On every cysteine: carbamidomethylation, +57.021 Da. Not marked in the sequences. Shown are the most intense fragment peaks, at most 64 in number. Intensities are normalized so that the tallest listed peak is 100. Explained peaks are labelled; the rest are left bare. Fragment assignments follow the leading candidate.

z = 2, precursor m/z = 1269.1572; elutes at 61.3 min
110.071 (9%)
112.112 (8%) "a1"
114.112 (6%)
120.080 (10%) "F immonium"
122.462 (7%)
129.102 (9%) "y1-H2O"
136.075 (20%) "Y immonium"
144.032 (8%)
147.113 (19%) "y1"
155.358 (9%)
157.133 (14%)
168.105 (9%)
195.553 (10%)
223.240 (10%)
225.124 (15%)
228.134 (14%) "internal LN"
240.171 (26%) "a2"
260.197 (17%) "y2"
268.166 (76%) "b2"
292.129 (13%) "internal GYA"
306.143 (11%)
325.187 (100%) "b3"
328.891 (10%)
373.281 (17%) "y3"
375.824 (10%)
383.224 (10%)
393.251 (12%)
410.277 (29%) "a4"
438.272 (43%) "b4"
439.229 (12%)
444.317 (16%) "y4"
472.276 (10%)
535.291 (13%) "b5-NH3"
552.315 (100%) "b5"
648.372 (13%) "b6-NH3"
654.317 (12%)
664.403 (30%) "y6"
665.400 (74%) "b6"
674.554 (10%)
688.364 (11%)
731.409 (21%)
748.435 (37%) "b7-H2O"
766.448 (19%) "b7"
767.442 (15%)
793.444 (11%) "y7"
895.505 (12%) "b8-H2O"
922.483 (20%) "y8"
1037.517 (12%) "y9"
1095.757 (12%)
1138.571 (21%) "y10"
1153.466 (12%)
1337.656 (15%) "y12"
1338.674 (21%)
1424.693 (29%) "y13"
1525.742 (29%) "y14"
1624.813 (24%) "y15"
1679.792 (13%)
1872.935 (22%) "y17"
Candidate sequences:
1. [Delta:H(2)C(2)]-IQGLNITFVTSAQTDEEGYALLK (prob. 90%)
Modified residues: an acetaldehyde adduct on the N-terminus
Intensity explained: 75%
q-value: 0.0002
Source protein: Large ribosomal subunit protein uL5 (rplE, A0A0H5B2S4)
Protein positions: 150-172
Stretches of unproven order: I1-Q2, A12-Q13, G18-Y19

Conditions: The sample material stems from Prevotella intermedia ATCC 25611 = DSM 20706. The sample: strain: ATCC 25611; medium: brain-heart infusion and tryptic soy broth with hemin, vitamin K and cysteine; time: 24 h growth. Proteins were digested with trypsin. The instrument was Orbitrap Fusion Lumos.